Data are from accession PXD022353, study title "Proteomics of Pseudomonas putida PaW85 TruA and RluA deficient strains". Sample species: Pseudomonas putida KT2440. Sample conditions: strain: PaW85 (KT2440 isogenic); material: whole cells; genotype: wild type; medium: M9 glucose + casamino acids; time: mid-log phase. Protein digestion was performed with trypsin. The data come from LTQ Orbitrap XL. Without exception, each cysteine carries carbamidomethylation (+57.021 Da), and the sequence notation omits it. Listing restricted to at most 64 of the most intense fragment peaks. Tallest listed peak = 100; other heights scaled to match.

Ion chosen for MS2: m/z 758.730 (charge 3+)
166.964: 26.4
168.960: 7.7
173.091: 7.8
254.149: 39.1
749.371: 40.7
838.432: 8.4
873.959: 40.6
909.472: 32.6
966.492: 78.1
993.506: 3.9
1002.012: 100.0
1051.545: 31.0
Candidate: ATVANAANLAAFEERRAELEK (0.90)
Formula: C97H160N30O33
Calculated mass: 2273.1764 Da
Intensity explained: 82%
Bond coverage: 6 of 20
Taxon: Pseudomonas putida
Measured neutral mass: 2273.168 Da
Stretches of unproven order: A1-T2, N8-K21
Fragment matches: {"1002.012": "y18++", "966.492": "y17++", "873.959": "y15++", "254.149": "b3-H2O", "909.472": "y16++", "1051.545": "y19++", "838.432": "y14++", "173.091": "b2", "993.506": "y18-NH3++"}